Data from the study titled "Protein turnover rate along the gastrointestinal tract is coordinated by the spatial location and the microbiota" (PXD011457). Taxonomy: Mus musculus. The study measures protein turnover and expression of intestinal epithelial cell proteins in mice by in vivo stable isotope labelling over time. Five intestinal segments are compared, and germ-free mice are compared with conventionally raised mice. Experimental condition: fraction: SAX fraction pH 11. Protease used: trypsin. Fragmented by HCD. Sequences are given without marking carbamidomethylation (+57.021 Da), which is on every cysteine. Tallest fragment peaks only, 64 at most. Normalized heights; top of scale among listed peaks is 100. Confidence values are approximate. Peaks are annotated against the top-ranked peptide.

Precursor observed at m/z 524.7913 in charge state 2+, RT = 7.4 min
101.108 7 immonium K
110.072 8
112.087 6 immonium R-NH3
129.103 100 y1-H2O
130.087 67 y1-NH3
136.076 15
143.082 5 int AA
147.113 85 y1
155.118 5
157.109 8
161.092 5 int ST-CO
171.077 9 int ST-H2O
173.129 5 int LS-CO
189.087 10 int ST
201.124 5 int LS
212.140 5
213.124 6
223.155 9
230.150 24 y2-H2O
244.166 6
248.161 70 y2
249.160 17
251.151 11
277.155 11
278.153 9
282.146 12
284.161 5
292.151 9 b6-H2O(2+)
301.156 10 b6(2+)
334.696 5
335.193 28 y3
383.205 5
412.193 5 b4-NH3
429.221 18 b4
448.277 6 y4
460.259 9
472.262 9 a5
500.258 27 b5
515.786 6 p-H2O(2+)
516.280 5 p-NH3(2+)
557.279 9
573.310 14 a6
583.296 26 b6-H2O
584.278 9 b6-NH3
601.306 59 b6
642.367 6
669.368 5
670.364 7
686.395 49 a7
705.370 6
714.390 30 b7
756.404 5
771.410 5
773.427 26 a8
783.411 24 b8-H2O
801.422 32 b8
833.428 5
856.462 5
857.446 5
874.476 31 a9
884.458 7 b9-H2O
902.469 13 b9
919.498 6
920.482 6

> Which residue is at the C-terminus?
Lysine, written K.

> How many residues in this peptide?
10 residues in total.

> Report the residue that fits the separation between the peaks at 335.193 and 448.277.
The interval measures 113.084 and matches leucine or isoleucine (L/I), residue mass 113.084.

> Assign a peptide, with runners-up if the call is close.
RSNAATLSTK (confident, 99%)

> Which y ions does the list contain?
y1, y2, y3 and y4.